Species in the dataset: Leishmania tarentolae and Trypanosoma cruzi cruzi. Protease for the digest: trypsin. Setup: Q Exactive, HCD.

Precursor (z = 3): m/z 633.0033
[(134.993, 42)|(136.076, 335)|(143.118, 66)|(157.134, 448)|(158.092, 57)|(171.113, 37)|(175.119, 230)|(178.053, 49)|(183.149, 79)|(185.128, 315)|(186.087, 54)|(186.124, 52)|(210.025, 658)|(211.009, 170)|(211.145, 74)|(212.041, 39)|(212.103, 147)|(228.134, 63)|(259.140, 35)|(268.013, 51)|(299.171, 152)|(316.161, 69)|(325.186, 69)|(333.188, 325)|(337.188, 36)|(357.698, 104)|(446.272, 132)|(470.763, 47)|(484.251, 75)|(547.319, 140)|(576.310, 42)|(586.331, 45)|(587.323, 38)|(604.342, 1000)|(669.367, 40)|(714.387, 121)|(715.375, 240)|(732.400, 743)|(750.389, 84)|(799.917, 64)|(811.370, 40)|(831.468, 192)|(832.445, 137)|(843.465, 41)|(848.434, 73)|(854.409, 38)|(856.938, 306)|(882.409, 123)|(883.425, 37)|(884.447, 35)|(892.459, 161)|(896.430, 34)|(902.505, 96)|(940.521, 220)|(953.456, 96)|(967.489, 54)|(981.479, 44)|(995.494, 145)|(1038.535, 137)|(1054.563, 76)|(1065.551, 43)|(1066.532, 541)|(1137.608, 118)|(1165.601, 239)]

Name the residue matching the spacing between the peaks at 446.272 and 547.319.
Peak-to-peak difference 101.047; matches threonine (T), residue mass 101.048.

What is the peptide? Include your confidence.
LANVDRYYAVQGTLGTR 0.99

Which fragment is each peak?
604.342 = y6; 732.400 = y7; 1066.532 = b9; 157.134 = a2; 136.076 = immonium Y; 333.188 = y3; 185.128 = b2; 856.938 = y15++; 715.375 = y7-NH3; 1165.601 = b10; 175.119 = y1; 831.468 = y8; 892.459 = y16++; 299.171 = b3; 995.494 = b8; 547.319 = y5; 1038.535 = a9; 446.272 = y4; 714.387 = y7-H2O; 1137.608 = a10; 357.698 = y7-H2O++; 902.505 = y9; 750.389 = y13++; 848.434 = y15-NH3++; 316.161 = y3-NH3; 143.118 = int(AV-CO); 799.917 = y14++; 228.134 = int(VQ); 158.092 = y1-NH3; 186.087 = int(AN); 586.331 = y6-H2O; 669.367 = b6; 171.113 = int(AV); 259.140 = y2-NH3

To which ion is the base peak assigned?
The ion observed at m/z 604.342 is y6. It represents the last 6 residues (GTLGTR), charge 1+.

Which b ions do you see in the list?
b2, b3, b6, b8, b9 and b10.